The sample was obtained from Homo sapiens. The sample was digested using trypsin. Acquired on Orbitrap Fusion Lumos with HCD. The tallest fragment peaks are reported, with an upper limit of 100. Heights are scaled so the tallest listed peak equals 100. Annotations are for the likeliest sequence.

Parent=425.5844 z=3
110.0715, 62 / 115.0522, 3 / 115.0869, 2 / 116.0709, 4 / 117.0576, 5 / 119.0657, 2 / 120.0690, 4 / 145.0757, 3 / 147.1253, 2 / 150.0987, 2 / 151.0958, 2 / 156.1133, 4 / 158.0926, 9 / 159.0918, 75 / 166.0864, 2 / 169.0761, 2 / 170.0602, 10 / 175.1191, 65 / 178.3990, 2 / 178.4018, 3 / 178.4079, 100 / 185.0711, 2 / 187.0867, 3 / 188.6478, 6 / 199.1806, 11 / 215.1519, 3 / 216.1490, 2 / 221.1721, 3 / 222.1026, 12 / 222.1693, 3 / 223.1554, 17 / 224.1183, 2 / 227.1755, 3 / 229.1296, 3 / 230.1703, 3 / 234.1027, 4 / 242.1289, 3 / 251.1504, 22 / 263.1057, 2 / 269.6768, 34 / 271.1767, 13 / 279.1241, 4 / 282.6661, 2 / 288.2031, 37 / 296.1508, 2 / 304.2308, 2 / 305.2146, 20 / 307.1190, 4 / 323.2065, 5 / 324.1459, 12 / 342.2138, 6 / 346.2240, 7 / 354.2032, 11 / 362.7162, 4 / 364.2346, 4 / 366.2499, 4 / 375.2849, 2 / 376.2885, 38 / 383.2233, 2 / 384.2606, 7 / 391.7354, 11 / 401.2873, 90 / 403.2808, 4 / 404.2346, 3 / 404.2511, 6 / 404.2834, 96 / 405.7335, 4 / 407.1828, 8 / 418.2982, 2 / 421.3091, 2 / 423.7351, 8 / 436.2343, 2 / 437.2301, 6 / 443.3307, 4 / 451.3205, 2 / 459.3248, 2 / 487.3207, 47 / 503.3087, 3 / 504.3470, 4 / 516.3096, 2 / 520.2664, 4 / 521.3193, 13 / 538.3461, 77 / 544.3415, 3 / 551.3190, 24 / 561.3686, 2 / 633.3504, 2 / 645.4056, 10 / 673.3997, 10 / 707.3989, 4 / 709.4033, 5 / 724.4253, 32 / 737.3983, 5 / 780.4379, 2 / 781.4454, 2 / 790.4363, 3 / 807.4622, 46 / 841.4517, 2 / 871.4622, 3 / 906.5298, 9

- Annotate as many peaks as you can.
  y1 175.1191
y2 288.2031
y3 401.2873
y4 538.3461
y4^2+ 269.6768
y5 724.4253
y5^2+ 362.7162
y6 871.4622
y6^2+ 436.2343
b1 404.2834
b2 551.3190
b3 737.3983
y1-NH3 158.0926
y2-NH3 271.1767
y3-NH3 384.2606
y4-NH3 521.3193
y5-NH3 707.3989
y5-NH3^2+ 354.2032
y6-CH4SO 807.4622
y6-CH4SO^2+ 404.2346
b2-CH4SO 487.3207
b3-CH4SO 673.3997
a1 376.2885
a3 709.4033
precursor-CH4SO^3+ 404.2511
LL-CO internal 199.1806
HL-CO internal 223.1554
LL internal 227.1755
HL internal 251.1504
WH-CO internal 296.1508
WH internal 324.1459
HLL internal 364.2346
WHL internal 437.2301
immonium H 110.0715
immonium W 159.0918
intact tag 305.2146

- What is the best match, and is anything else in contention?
  (+304.21)-VM(+15.99)WHLLR
Conf.: 99%

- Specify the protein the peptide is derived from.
  F-box/LRR-repeat protein 12 (FBXL12, Q9NXK8), residues 58 to 64.

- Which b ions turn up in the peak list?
  b1, b2 and b3.

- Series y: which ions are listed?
  y1, y2, y3, y4, y5 and y6.

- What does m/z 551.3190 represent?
  The m/z 551.3190 peak is b2, meaning the first 2 residues (VM), charge 1+.